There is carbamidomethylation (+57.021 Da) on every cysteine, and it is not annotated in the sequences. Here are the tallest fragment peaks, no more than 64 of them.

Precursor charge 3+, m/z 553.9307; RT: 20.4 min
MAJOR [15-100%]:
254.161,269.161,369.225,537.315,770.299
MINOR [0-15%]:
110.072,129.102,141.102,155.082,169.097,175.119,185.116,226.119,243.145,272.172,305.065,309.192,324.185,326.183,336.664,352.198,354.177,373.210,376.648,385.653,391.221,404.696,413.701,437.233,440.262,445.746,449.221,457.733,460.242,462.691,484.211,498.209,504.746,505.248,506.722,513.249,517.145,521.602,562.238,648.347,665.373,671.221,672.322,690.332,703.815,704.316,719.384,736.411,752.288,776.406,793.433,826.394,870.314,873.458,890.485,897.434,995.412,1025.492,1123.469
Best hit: RPHS(+79.97)PDPGAQPAPPR
Confidence: 99%
Calculated mass: 1658.7679 Da | Mass error: +1.5 ppm | Explained intensity: 91% | Backbone bonds with an ion: 11 of 14 | Protein: Selenoprotein N (Selenon, D3Z2R5) | Location: 10-24 | Taxon: Mus musculus | Neutral mass: 1658.770 Da
Assigned peaks: 110.072: imm. H; 141.102: PA-CO internal; 155.082: PG internal; 169.097: PA internal; 175.119: y1; 185.116: y3++; 226.119: QP internal; 254.161: b2; 269.161: y5++; 272.172: y2; 305.065: HS(+79.97) internal; 336.664: b6-H3PO4++; 352.198: y3-NH3; 354.177: PGAQ internal; 369.225: y3; 373.210: b3-H2O; 376.648: b6-H2O++; 385.653: b6++; 391.221: b3; 413.701: b8-H3PO4++; 437.233: y9-NH3++; 440.262: y4; 445.746: y9++; 449.221: b9-H3PO4++; 460.242: b4-H3PO4; 462.691: b8++; 498.209: b9++; 513.249: b10-H3PO4++; 517.145: HS(+79.97)PD internal; 537.315: y5; 562.238: b10++; 648.347: y6-NH3; 665.373: y6; 672.322: b6-H3PO4; 703.815: y13++; 704.316: y13++ iso1; 719.384: y7-NH3; 736.411: y7; 752.288: b6-H2O; 770.299: b6; 776.406: y8-NH3; 793.433: y8; 826.394: b8-H3PO4; 873.458: y9-NH3; 890.485: y9; 897.434: b9-H3PO4; 995.412: b9; 1025.492: b10-H3PO4; 1123.469: b10

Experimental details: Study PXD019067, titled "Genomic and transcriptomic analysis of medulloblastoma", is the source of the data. This sample is of Mus musculus origin. Conditions of this sample: material: cerebellar neural progenitor cells (primary culture); extract: phosphopeptides. Peptides were generated by digestion with trypsin. Spectra were acquired on LTQ Orbitrap Elite.